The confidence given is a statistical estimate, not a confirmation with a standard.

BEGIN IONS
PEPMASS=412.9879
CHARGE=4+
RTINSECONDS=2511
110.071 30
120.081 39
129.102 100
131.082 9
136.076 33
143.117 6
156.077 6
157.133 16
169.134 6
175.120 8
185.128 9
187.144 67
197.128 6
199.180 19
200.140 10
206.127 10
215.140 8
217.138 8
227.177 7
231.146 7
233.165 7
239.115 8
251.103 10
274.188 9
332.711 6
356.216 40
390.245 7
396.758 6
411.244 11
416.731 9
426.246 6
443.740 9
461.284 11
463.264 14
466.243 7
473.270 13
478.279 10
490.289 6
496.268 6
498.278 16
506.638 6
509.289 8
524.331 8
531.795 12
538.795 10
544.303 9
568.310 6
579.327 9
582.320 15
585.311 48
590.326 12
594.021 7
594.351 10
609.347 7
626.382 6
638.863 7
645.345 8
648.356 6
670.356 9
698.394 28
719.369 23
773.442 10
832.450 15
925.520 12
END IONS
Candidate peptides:
#1 MKLLTHNLLSSHVR (prob. 0.99)
Modified residues: none
Monoisotopic mass: 1647.9243 Da
Precursor mass error: -1.1 ppm
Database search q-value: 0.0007
Organism: Homo sapiens
Residues whose order the peaks leave open: K2-L3, N7-L8
Fragment assignments: 585.311: y5; 110.071: Imm-H; 698.394: y6; 498.278: y4; 582.320: y10 2+; 463.264: y8 2+; 925.520: y8; 531.795: y9 2+; 411.244: y3; 206.127: y3 2+; 478.279: internal-HNLL; 274.188: y2; 175.120: y1; 638.863: y11 2+; 466.243: internal-LTHN; 426.246: y11 3+; 506.638: y13 3+

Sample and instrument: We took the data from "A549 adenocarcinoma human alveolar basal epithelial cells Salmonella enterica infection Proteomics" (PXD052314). Organisms in this study: Escherichia coli and Homo sapiens. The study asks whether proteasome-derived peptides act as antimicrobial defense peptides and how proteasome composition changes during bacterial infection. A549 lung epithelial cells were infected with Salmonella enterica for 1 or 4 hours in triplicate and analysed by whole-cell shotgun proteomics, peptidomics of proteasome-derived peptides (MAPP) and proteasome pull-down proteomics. The sample: strain: A549; material: cells. Peptides analyzed as is, no protease digest. These are HCD spectra acquired on Orbitrap Exploris 480.